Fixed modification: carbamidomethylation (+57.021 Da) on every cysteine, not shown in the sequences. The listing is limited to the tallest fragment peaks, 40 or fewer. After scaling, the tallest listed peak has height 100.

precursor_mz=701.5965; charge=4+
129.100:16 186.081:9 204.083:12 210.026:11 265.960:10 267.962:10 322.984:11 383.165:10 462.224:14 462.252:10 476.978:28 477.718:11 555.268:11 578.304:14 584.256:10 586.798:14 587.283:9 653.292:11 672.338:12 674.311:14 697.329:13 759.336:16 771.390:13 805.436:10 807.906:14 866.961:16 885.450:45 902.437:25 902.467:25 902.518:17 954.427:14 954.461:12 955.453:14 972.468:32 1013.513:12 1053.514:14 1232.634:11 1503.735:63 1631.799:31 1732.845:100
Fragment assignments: {"y16": 1732.845, "y14": 1503.735, "y8-NH3": 885.450, "b9": 972.468, "y15": 1631.799, "y8": 902.467, "y4": 462.224, "b9-H2O": 954.427, "b10-H2O": 1053.514, "b11^2+": 586.798, "y20^3+": 697.329, "b7": 771.390, "y9-NH3": 1013.513, "b9-H2O^2+": 477.718, "y11": 1232.634, "b3-NH3": 383.165}
Proposed peptide: VNWKADGNSVTQGVDTTQPSKQSNNK (90%)
Modifications: none; Mass error: +1.3 ppm; Backbone bonds with an ion: 9 of 25; Observed mass: 2802.357 Da; Stretches of unproven order: V1-D6, N8-S9, G13-D15, T16-Q18, P19-Q22, S23-K26

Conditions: The protease here was trypsin.